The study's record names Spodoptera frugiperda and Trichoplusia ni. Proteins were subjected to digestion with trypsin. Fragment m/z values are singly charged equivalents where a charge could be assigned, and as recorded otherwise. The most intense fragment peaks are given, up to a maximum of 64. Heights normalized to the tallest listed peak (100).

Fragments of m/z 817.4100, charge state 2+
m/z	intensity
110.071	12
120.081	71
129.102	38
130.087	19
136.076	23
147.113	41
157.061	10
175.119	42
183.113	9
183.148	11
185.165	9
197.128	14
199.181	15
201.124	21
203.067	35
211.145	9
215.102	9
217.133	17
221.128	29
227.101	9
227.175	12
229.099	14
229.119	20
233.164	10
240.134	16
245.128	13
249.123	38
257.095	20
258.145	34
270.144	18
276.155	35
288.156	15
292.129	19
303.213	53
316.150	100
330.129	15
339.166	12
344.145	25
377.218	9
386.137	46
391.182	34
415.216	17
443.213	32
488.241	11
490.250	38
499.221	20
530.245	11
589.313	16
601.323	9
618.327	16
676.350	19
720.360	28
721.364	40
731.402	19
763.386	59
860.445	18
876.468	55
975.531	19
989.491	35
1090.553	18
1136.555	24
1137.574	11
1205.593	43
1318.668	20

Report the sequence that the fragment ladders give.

In neutral form, the 2+ precursor at m/z 817.4100 has a mass of 1632.805 Da.

y ladder as read from the C-terminus, with water plus a proton (19.018) as the base:
y1 147.113: +128.095 = K
y2 276.155: +129.042 = E
y3 391.182: +115.027 = D
y4 490.250: +99.068 = V
y5 589.313: +99.063 = V
y6 676.350: +87.037 = S
y7 763.386: +87.036 = S
y8 876.468: +113.082 = L/I
y9 975.531: +99.063 = V
y10 1090.553: +115.022 = D
y11 1205.593: +115.040 = D
y12 1318.668: +113.075 = L/I
Between the last y ion and the whole peptide (MH+): 315.14 = a gap that this step does not resolve

b ladder, starting at 1.007 for a proton, read from the N-terminus:
b2 203.067: +202.060 = a gap (could be A + M, or D + S, in either order)
b3 316.150: +113.083 = L/I

So far the sequence reads (202.060 Da)LLDDVLSSVVDEK, with masses in place of the unread parts. I and L are not distinguished.

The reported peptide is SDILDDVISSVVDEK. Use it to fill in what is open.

The gap of 202.060 is SD, calculated 202.059.
Total: 1632.809 Da calculated, 1632.805 Da from the precursor.

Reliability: 0.99
Peaks accounted for: 147.11 is y1; 276.16 is y2; 391.18 is y3; 490.25 is y4; 589.31 is y5; 676.35 is y6; 763.39 is y7; 876.47 is y8; 975.53 is y9; 1090.55 is y10; 1205.59 is y11; 1318.67 is y12; 203.07 is b2; 316.15 is b3; 129.10 is y1-H2O; 130.09 is y1-NH3; 258.15 is y2-H2O; 288.16 is a3; 330.13 is DDV internal; 344.15 is LDD internal; 415.22 is DVIS internal; 443.21 is LDDV internal